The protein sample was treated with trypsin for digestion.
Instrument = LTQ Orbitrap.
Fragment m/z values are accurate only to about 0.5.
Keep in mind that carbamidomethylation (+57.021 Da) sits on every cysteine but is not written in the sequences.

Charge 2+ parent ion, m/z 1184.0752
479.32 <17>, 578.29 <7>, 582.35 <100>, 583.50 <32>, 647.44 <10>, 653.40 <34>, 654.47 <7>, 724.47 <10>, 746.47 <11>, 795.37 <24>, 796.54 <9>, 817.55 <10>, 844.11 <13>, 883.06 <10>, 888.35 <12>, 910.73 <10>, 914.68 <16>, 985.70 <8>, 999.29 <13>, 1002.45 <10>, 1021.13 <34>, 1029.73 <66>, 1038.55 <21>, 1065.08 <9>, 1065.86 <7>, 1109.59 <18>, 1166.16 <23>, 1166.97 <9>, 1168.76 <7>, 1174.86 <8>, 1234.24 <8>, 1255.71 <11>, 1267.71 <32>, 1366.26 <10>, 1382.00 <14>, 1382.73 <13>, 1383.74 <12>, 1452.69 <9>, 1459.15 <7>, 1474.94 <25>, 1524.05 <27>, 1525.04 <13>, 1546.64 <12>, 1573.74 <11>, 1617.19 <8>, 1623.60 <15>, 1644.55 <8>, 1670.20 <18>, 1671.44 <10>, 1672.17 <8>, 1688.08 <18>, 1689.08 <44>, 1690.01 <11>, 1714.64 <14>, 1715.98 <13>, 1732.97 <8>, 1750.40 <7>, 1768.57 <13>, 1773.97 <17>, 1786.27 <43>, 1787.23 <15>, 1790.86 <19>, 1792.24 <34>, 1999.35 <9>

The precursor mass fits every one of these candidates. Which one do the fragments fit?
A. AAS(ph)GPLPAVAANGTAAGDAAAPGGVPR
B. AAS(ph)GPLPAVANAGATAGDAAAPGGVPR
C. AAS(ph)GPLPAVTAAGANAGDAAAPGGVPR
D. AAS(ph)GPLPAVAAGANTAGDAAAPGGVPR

A, sequence AAS(ph)GPLPAVAANGTAAGDAAAPGGVPR. b and y ions with a match: 16 for A, 14 for B, 12 for C and 14 for D.

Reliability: very strong, 99%
Labelled peaks:
582.35	y6
653.40	y7
724.47	y8
795.37	y9
910.73	y10
1038.55	y12
1109.59	y13
1267.71	y15
1452.69	y17
1790.86	y21
1029.73	y24²⁺
1714.64	b20
1773.97	y21-NH3
479.32	b6-H3PO4
647.44	b8-H3PO4
746.47	b9-H3PO4
817.55	b10-H3PO4
888.35	b11-H3PO4
1002.45	b12-H3PO4
1382.73	b16-H2O
1474.94	b18-H3PO4
1174.86	p-H2O²⁺
583.50	y6 iso1
654.47	y7 iso1
796.54	y9 iso1